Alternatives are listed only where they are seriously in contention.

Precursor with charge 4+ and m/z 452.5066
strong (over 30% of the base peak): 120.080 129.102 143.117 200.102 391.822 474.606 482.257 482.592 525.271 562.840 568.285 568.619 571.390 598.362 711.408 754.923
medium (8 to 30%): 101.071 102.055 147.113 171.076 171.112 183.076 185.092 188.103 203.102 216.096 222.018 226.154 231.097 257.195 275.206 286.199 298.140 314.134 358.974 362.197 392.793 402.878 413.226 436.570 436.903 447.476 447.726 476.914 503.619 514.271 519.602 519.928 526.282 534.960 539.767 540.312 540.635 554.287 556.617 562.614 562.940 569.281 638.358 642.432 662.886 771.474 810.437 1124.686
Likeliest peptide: VAQSPEAPKQEAPAKKK
Probability: 99%
Modified residues: none
Monoisotopic mass: 1805.9999 Da
Protein match: Ribosome-binding protein 1 (RRBP1, Q9P2E9)
Protein positions: 612-628
Precursor neutral mass: 1805.997 Da
Residues whose order the peaks leave open: V1-A2, P8-Q10, P13-K15
What each peak is: 147.113 [y1+] | 275.206 [y2+] | 571.390 [y5+] | 286.199 [y5++] | 642.432 [y6+] | 771.474 [y7+] | 1124.686 [y10+] | 562.840 [y10++] | 598.362 [y11++] | 662.886 [y12++] | 711.408 [y13++] | 474.606 [y13+++] | 754.923 [y14++] | 503.619 [y14+++] | 171.112 [b2+] | 129.102 [y1-H2O+] | 257.195 [y2-H2O+] | 810.437 [y15-NH3++] | 143.117 [a2+] | 298.140 [internal-PEA] | 314.134 [internal-SPE] | 101.071 [imm(Q)] | 102.055 [imm(E)]

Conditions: Species sampled: Homo sapiens. How were the ions fragmented? By HCD.